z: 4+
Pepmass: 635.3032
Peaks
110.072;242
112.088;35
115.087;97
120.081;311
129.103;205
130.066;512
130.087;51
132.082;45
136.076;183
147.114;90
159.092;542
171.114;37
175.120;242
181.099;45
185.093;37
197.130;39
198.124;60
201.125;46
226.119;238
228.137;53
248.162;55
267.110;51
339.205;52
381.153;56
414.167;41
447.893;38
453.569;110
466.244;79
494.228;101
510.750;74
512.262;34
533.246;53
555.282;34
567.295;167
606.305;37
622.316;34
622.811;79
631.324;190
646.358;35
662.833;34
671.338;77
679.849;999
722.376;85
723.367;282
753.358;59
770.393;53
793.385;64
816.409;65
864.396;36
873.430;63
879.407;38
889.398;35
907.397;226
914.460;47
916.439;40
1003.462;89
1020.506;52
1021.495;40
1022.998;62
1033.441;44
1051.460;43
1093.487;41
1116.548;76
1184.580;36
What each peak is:
mz,ion
175.120,y1 +R
770.393,y5
1020.506,y7 +SY
510.750,y7++
567.295,y8++ +L
631.324,y9++ +Q
679.849,y10++ +P
453.569,y10+++
723.367,y11++ +S
816.409,y12++ +W
873.430,y13++ +N
1022.998,y16++ +PSN(deam)
228.137,b2 +LN
907.397,b8
1093.487,b9 +W
606.305,y4-NH3
916.439,y6-NH3
1003.462,y7-NH3
1116.548,y8-NH3
622.316,y9-H2O++
622.811,y9-NH3++
671.338,y10-NH3++
889.398,b8-H2O
879.407,a8
185.093,internal PS
198.124,internal PQ-CO
201.125,internal LS
226.119,internal PQ
267.110,internal EH
339.205,internal PQL
381.153,internal NEH
414.167,internal PSN(deam)N
110.072,imm. H
112.088,imm. R-NH3
120.081,imm. F
136.076,imm. Y
159.092,imm. W
What it could be:
* LNEHPSN(deam)NWSPQLSYFEYRR	likely, 80%
* LNEHPSNN(deam)WSPQLSYFEYRR	long shot, 10%
Too few site-determining ions to place the modification firmly.
Protein's organism: Homo sapiens
Neutral mass: 2537.184 Da

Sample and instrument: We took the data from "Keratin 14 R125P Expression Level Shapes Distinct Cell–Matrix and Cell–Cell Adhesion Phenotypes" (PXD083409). The sample under study is from Homo sapiens. The sample: material: integrin adhesion complexes from keratinocytes; time: 72 h culture; extract: DTBP-crosslinked integrin adhesion complex isolation, in-gel trypsin digestion. Protease for the digest: trypsin. The mass spectrometer used for acquisition was Q Exactive HF.